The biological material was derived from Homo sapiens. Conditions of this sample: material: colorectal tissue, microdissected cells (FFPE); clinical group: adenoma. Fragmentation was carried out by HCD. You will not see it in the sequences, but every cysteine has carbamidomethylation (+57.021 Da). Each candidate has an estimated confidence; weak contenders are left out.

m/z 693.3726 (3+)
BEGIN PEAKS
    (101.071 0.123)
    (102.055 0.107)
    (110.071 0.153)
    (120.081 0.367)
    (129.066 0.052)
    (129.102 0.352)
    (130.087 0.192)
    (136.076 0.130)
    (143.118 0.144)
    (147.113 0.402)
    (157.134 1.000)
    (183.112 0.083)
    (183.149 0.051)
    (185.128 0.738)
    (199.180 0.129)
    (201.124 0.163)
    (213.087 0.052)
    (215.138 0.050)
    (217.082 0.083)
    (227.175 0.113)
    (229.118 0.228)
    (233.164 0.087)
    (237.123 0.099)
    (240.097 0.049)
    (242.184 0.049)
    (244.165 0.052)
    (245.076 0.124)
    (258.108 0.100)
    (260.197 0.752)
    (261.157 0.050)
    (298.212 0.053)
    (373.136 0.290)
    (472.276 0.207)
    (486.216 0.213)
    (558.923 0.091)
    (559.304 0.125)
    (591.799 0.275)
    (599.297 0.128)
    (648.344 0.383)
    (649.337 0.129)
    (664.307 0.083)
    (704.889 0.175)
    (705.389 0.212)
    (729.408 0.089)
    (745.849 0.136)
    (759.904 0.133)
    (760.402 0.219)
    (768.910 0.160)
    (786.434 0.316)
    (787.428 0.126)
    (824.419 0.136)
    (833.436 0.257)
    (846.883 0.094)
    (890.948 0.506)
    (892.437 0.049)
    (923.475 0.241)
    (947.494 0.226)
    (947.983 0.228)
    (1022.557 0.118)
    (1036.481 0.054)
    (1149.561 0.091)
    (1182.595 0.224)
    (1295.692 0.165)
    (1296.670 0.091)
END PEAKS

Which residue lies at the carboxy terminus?
Lysine, K.

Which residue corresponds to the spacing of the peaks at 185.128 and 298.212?
Delta = 113.084; match: leucine or isoleucine (L/I) (residue mass 113.084).

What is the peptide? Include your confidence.
ALIDEQILCVHGGLSPDIK [confident]

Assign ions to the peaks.
101.07 -> imm Q, 102.06 -> imm E, 110.07 -> imm H, 129.10 -> y1-18, 130.09 -> y1-17, 147.11 -> y1, 157.13 -> a2, 183.11 -> int(LS-18), 185.13 -> b2, 199.18 -> int(LI-28), 201.12 -> int(LS), 213.09 -> int(PD), 217.08 -> int(DE-28), 227.18 -> int(LI), 229.12 -> int(ID), 240.10 -> int(EQ-18), 242.18 -> y2-18, 245.08 -> int(DE), 258.11 -> int(EQ), 260.20 -> y2, 298.21 -> b3, 373.14 -> int(DEQ), 472.28 -> y4, 486.22 -> int(IDEQ), 559.30 -> y5, 591.80 -> y11(2+), 648.34 -> y12(2+), 704.89 -> y13(2+), 705.39 -> y13(2+) M+1, 729.41 -> y7, 759.90 -> y14-18(2+), 760.40 -> b14(2+), 768.91 -> y14(2+), 786.43 -> y8, 824.42 -> y15-18(2+), 833.44 -> y15(2+), 890.95 -> y16(2+), 947.49 -> y17(2+), 1022.56 -> y10, 1182.60 -> y11, 1295.69 -> y12